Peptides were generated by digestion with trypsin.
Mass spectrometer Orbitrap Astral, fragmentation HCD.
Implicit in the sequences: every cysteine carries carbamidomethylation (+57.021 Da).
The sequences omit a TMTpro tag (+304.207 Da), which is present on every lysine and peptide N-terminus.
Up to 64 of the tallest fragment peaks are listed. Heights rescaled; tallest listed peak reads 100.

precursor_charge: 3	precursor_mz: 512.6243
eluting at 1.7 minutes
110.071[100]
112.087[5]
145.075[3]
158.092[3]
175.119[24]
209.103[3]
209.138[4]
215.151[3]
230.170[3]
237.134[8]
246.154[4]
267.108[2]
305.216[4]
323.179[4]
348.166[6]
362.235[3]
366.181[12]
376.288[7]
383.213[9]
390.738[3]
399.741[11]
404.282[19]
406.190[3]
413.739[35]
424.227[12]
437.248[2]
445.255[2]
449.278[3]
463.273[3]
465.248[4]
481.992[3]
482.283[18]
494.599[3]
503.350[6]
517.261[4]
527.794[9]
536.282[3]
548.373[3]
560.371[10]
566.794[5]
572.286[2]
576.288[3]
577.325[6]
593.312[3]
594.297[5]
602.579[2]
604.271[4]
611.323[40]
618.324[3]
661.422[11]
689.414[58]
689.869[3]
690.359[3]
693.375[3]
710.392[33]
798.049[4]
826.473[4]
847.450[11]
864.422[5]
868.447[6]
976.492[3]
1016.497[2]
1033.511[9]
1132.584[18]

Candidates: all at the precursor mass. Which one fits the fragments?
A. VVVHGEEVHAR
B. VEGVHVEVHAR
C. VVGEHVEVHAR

VVGEHVEVHAR, choice C.

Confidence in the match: 99%
Matched peaks: immonium H (110.071), b4 (689.414), y5 (611.323), b5 2+ (413.739), y6 (710.392), y1 (175.119), b1 (404.282), y10 (1132.584), y4 (482.283), y7 2+ (424.227), a4 (661.422), y7 (847.450), b3 (560.371), b7 2+ (527.794), y3 (383.213), y9 (1033.511), int HV (237.134), a1 (376.288), b2 (503.350), b8 2+ (577.325), immonium R-NH3 (112.087), y5-NH3 (594.297), y10 2+ (566.794), b5 (826.473), int HV-CO (209.138), intact tag (305.216), y9 2+ (517.261), y2 (246.154), y1-NH3 (158.092), y8 (976.492), b6 2+ (463.273), y5-H2O (593.312), int HA (209.103), int EH (267.108)